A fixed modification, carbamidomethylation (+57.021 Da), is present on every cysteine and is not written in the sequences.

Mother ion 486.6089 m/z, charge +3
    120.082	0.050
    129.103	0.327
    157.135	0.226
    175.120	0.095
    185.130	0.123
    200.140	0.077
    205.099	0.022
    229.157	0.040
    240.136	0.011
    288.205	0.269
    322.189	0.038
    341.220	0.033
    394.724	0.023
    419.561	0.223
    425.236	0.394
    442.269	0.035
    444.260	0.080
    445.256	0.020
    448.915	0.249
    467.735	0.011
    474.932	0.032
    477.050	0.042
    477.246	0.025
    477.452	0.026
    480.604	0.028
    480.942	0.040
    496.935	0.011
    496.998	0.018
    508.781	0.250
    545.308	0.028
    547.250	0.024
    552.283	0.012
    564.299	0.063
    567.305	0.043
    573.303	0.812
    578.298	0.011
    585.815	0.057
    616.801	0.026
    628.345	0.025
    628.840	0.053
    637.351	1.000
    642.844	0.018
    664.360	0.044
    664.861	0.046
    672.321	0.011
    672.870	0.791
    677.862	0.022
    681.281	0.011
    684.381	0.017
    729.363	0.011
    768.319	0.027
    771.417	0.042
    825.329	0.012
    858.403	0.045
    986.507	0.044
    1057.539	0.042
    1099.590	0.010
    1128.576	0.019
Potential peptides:
* LAKEEVSRQELR (prob. 0.99)
PTMs: none; Theoretical neutral mass: 1456.7998 Da; Share of listed intensity explained: 79%; Cleavages seen: 9 of 11; Protein: Transcriptional adapter 3 (TADA3, O75528); Residues: 370-381; Residues whose order the peaks leave open: S7-R8, Q9-E10
Fragment matches:
| m/z | ion |
|---|---|
| 175.120 | y_1 |
| 288.205 | y_2 |
| 545.308 | y_4 |
| 394.724 | y_6++ |
| 444.260 | y_7++ |
| 508.781 | y_8++ |
| 573.303 | y_9++ |
| 637.351 | y_10++ |
| 425.236 | y_10+++ |
| 672.870 | y_11++ |
| 448.915 | y_11+++ |
| 185.130 | b_2 |
| 442.269 | b_4 |
| 585.815 | b_10++ |
| 684.381 | y_5-NH3 |
| 771.417 | y_6-NH3 |
| 1128.576 | y_9-NH3 |
| 564.299 | y_9-H2O++ |
| 628.345 | y_10-H2O++ |
| 628.840 | y_10-NH3++ |
| 664.360 | y_11-NH3++ |
| 157.135 | a_2 |
| 480.604 | p-H2O+++ |
| 200.140 | internal AK |
| 480.942 | p-H2O+++ iso1 |
| 664.861 | y_11-NH3++ iso1 |

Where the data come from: In terms of species, the sample is from Homo sapiens. Digestion of the proteins employed trypsin. Fragmentation used: HCD.